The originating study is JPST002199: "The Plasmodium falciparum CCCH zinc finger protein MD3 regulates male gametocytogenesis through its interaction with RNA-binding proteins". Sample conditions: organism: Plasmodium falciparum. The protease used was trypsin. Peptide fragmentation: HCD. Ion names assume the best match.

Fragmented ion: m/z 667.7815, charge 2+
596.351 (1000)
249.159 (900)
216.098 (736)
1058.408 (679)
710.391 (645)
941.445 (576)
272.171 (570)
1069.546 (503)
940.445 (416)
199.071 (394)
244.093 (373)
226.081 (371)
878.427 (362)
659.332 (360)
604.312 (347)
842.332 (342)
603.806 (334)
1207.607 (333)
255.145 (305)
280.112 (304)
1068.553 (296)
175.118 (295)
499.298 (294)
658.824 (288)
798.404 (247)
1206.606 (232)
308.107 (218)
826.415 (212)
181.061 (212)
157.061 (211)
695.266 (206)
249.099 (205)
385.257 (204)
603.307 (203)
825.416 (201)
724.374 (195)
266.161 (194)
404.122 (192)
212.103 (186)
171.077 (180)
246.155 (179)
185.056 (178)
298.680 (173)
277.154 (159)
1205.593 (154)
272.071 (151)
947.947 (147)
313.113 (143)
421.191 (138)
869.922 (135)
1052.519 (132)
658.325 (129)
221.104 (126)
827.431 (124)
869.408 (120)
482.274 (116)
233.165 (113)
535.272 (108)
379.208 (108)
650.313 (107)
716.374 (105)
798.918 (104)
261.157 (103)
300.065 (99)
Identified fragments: 249.159 -> a2, 277.154 -> b2, 695.266 -> y6, 842.332 -> y7, 1058.408 -> y9
Possible peptides: {"YISEFSC(+57.02)DEGK": 0.90}
Modified residues: carbamidomethylation on C7; Theoretical neutral mass: 1333.5496 Da; Precursor mass error: -0.9 ppm; Backbone bonds with an ion: 3 of 10; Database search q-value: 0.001; Measured neutral mass: 1333.548 Da; Residues the ladder does not order: Y1-I2, S3-E4, S6-K11